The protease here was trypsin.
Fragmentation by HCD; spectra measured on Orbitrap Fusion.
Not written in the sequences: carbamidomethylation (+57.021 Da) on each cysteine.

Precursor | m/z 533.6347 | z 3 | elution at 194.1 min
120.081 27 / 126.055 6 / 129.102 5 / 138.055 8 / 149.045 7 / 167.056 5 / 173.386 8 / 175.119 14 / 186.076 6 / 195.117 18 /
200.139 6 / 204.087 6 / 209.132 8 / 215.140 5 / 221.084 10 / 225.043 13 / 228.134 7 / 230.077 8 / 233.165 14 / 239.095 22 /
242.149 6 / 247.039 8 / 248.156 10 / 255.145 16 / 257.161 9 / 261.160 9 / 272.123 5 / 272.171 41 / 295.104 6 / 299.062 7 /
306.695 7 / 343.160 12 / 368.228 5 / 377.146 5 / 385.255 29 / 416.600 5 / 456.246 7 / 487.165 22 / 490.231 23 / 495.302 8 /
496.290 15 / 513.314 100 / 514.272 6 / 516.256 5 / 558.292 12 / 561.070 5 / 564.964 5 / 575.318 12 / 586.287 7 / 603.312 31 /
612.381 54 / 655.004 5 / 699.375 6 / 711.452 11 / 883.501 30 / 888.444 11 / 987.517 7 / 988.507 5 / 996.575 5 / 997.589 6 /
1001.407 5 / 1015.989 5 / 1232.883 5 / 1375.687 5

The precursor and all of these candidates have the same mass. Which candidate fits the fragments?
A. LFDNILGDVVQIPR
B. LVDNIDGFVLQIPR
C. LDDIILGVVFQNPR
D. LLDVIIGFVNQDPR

Candidate A: LFDNILGDVVQIPR.

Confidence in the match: 0.99
Ion assignments: y1 at 175.119; y2 at 272.171; y3 at 385.255; y4 at 513.314; y4++ at 257.161; y5 at 612.381; y5++ at 306.695; y6 at 711.452; y8 at 883.501; y9 at 996.575; b2 at 261.160; b4 at 490.231; b5 at 603.312; b8 at 888.444; b9 at 987.517; y2-NH3 at 255.145; y3-NH3 at 368.228; y4-H2O at 495.302; y4-NH3 at 496.290; b5-NH3 at 586.287; b6-NH3 at 699.375; a2 at 233.165; a5 at 575.318; int NI-CO at 200.139; int NI at 228.134; int DN at 230.077; int QI at 242.149; int GDV at 272.123; int DNI at 343.160; int FDN at 377.146; int DNIL at 456.246; imm F at 120.081